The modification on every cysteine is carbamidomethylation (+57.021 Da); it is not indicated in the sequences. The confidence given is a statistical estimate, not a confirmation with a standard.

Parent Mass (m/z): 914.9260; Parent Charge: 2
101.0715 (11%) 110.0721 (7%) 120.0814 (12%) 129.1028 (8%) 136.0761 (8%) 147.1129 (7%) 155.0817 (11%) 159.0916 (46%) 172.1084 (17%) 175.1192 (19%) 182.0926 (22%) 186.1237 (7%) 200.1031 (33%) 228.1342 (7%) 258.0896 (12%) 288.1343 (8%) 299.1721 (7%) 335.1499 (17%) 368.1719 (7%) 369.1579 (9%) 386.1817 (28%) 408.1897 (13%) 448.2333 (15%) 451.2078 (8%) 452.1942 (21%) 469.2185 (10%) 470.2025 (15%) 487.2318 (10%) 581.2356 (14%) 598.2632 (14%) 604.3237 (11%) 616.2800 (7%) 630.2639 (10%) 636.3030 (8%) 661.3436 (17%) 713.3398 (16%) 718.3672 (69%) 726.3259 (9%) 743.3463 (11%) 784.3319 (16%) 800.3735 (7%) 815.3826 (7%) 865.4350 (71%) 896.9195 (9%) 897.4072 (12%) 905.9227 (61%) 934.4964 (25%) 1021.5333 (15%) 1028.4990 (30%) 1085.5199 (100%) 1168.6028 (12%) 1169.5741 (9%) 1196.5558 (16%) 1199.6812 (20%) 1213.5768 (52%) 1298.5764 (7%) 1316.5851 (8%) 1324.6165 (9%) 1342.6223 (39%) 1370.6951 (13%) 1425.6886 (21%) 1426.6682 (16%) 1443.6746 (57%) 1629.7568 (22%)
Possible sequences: {"QAWTEQGYFGGGVLCR": "very high"}
Modified residues: only the fixed ones | Elemental formula: C81H117N23O24S | Calculated mass: 1827.8363 Da | Cleavages seen: 13 of 15 | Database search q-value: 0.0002
Fragment annotation: 175.1192: y1; 335.1499: y2; 448.2333: y3; 604.3237: y5; 661.3436: y6; 718.3672: y7; 865.4350: y8; 1028.4990: y9; 1085.5199: y10; 1213.5768: y11; 1342.6223: y12; 1443.6746: y13; 1629.7568: y14; 815.3826: y14 2+; 200.1031: b2; 386.1817: b3; 487.2318: b4; 1196.5558: y11-NH3; 1324.6165: y12-H2O; 713.3398: y13-H2O 2+; 182.0926: b2-H2O; 368.1719: b3-H2O; 369.1579: b3-NH3; 469.2185: b4-H2O; 470.2025: b4-NH3; 598.2632: b5-H2O; 726.3259: b6-H2O; 784.3319: b7-NH3; 101.0715: a1; 172.1084: a2; 905.9227: p-H2O 2+; 288.1343: int(WT); 120.0814: imm. F; 136.0761: imm. Y; 159.0916: imm. W

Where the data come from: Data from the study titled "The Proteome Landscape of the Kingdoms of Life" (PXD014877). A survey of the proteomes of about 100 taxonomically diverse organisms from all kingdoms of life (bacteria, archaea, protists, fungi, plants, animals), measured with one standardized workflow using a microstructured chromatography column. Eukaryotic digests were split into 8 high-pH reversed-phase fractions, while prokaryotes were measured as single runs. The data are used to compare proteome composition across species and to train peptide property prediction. Sample details: organism: Gallus gallus; fraction: high-pH fraction 7. For digestion, trypsin was used. For these measurements the instrument was Q Exactive and fragmentation was done by HCD.